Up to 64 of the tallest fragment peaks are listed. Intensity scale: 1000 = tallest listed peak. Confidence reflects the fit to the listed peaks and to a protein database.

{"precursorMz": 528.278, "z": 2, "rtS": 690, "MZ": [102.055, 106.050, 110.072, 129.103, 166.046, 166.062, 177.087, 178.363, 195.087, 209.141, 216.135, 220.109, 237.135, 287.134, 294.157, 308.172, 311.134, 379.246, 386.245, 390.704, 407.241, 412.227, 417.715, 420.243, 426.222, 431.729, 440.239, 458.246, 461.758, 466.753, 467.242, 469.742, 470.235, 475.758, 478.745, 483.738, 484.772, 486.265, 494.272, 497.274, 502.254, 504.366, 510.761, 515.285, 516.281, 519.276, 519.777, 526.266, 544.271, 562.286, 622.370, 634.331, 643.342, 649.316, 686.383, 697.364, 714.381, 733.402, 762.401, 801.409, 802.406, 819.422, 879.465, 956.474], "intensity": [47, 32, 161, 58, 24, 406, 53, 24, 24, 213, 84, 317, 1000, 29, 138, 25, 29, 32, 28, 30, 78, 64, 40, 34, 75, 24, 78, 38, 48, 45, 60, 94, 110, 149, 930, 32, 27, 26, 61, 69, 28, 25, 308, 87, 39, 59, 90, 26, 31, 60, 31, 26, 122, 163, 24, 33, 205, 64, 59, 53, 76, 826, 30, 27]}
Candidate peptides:
* VHGLSKEQAS: very strong, 99%
Mods: none
Elemental formula: C44H74N14O16
Cleavages seen: 8 of 9
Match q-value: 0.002
Protein: Semenogelin-2 (SEMG2, Q02383)
Protein positions: 168-177
Taxon: Homo sapiens
Neutral mass: 1054.541 Da
Specificity: one end was not made by the enzyme
Order not fixed by the main ion series: E7-Q8
Ion assignments:
m/z 102.055: E immonium
m/z 106.050: y1+
m/z 110.072: H immonium
m/z 177.087: y2+
m/z 195.087: internal HG
m/z 209.141: a2+
m/z 216.135: internal SK
m/z 237.135: b2+
m/z 287.134: y3-H2O+
m/z 294.157: b3+
m/z 308.172: internal HGL
m/z 379.246: a4+
m/z 407.241: b4+
m/z 431.729: b8-NH3++
m/z 440.239: b8++
m/z 466.753: b9-H2O++
m/z 467.242: b9-NH3++
m/z 469.742: y9-H2O++
m/z 470.235: y9-NH3++
m/z 475.758: b9++
m/z 478.745: y9++
m/z 494.272: b5+
m/z 519.276: prec-H2O++
m/z 544.271: y5-H2O+
m/z 562.286: y5+
m/z 622.370: b6+
m/z 649.316: y6+
m/z 733.402: b7-H2O+
m/z 762.401: y7+
m/z 801.409: y8-H2O+
m/z 819.422: y8+
m/z 879.465: b8+
m/z 956.474: y9+

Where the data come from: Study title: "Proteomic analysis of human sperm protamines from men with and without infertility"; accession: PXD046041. Organism: Homo sapiens. Experimental condition: material: sperm; extract: acid-extracted protamines, gel bands of protamine 1 and 2. Digestion of the proteins employed chymotrypsin. The experiment used Orbitrap Fusion Lumos as its mass spectrometer.